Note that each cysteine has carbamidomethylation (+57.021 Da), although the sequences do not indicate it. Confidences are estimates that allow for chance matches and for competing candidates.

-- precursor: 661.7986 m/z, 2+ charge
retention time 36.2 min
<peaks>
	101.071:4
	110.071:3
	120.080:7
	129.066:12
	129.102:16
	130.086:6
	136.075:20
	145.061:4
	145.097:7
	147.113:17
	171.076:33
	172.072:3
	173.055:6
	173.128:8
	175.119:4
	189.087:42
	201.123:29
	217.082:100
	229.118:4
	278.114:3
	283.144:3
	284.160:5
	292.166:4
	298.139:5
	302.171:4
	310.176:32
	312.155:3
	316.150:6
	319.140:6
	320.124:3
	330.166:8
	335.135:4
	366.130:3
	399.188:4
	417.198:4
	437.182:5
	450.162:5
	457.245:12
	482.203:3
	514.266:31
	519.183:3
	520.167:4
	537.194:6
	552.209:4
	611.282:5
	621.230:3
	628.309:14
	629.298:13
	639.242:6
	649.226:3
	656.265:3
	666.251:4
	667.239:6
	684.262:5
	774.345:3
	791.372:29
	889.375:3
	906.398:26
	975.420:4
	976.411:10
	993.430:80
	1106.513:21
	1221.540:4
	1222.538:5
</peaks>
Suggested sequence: TDISDYNGFYK (prob. 99%)
Elemental formula: C60H83N13O21; Monoisotopic mass: 1321.5826 Da; Precursor error: +0.0 ppm; Explained intensity: 79%; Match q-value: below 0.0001; Protein match: NADH-quinone oxidoreductase subunit N (nuoN, A0A0T7APS3); Residues: 349-359; Taxon: Prevotella intermedia; Neutral mass: 1321.583 Da; Order taken from the database: none
Assigned peaks:
<peaks>
	101.071:4 [unassigned]
	110.071:3 [unassigned]
	120.080:7 [imm(F)]
	129.066:12 [unassigned]
	129.102:16 [y_1-H2O+]
	130.086:6 [y_1-NH3+]
	136.075:20 [imm(Y)]
	145.061:4 [unassigned]
	145.097:7 [unassigned]
	147.113:17 [y_1+]
	171.076:33 [unassigned]
	172.072:3 [NG internal]
	173.055:6 [unassigned]
	173.128:8 [IS-CO internal]
	175.119:4 [unassigned]
	189.087:42 [a_2+]
	201.123:29 [IS internal]
	217.082:100 [b_2+]
	229.118:4 [DI internal]
	278.114:3 [YN internal]
	283.144:3 [unassigned]
	284.160:5 [unassigned]
	292.166:4 [y_2-H2O+]
	298.139:5 [DIS-H2O internal]
	302.171:4 [a_3+]
	310.176:32 [y_2+]
	312.155:3 [b_3-H2O+]
	316.150:6 [DIS internal]
	319.140:6 [NGF internal]
	320.124:3 [unassigned]
	330.166:8 [b_3+]
	335.135:4 [YNG internal]
	366.130:3 [SDY internal]
	399.188:4 [b_4-H2O+]
	417.198:4 [b_4+]
	437.182:5 [unassigned]
	450.162:5 [DYNG internal]
	457.245:12 [y_3+]
	482.203:3 [YNGF internal]
	514.266:31 [y_4+]
	519.183:3 [unassigned]
	520.167:4 [unassigned]
	537.194:6 [unassigned]
	552.209:4 [unassigned]
	611.282:5 [unassigned]
	621.230:3 [unassigned]
	628.309:14 [y_5+]
	629.298:13 [unassigned]
	639.242:6 [unassigned]
	649.226:3 [unassigned]
	656.265:3 [unassigned]
	666.251:4 [unassigned]
	667.239:6 [unassigned]
	684.262:5 [unassigned]
	774.345:3 [y_6-NH3+]
	791.372:29 [y_6+]
	889.375:3 [y_7-NH3+]
	906.398:26 [y_7+]
	975.420:4 [y_8-H2O+]
	976.411:10 [y_8-NH3+]
	993.430:80 [y_8+]
	1106.513:21 [y_9+]
	1221.540:4 [y_10+]
	1222.538:5 [y_10+ iso1]
</peaks>

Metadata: Organism: Prevotella intermedia ATCC 25611 = DSM 20706. Conditions of this sample: strain: ATCC 25611; medium: brain-heart infusion and tryptic soy broth with hemin, vitamin K and cysteine; time: 24 h growth. Proteolysis: trypsin. Acquisition instrument: Orbitrap Fusion Lumos.